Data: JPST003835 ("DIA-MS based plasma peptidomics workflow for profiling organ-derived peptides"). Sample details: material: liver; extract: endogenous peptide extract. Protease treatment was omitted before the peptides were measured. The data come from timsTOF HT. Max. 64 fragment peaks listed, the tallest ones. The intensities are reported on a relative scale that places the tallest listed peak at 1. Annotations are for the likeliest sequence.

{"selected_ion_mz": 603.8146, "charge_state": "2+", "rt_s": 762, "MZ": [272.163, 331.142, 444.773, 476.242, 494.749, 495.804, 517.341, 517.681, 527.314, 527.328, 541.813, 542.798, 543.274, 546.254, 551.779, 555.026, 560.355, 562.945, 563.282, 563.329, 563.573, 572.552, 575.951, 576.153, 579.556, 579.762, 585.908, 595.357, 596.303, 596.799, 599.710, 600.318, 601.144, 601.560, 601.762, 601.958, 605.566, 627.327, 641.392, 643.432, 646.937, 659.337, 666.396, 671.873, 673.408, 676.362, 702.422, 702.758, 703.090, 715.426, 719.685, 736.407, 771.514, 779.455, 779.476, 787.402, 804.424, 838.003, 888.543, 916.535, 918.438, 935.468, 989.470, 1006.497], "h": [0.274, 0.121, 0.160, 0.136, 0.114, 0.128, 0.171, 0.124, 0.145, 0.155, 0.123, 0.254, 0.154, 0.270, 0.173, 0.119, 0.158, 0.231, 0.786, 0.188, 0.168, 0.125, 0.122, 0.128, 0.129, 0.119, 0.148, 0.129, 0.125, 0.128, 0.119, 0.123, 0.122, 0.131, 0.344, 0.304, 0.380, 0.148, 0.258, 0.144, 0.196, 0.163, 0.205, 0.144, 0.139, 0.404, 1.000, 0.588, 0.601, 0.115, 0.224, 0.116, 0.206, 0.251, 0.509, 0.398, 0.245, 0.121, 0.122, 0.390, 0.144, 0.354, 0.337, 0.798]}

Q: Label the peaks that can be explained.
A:
* 476.242 = y4
* 563.282 = y5 +S
* 676.362 = y6 +I
* 804.424 = y7 +Q
* 935.468 = y8 +M
* 1006.497 = y9 +A
* 272.163 = b3 +TVA
* 546.254 = y5-NH3
* 659.337 = y6-NH3
* 787.402 = y7-NH3
* 918.438 = y8-NH3
* 989.470 = y9-NH3
* 494.749 = y9-H2O++
* 627.327 = b6-NH3
* 331.142 = int(AMQ)

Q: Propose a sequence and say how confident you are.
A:
1) TVAMQISQKNS [firm]

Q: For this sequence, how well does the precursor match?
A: Theory gives m/z 603.8110; the error is then +6.0 ppm.

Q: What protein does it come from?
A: Aldehyde dehydrogenase, cytosolic 1 (Aldh1a7, O35945), residues 491 to 501.

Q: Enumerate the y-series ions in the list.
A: y4, y5, y6, y7, y8 and y9.

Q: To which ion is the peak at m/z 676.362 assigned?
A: The signal at m/z 676.362 corresponds to y6, namely the last 6 residues (ISQKNS), charge 1+.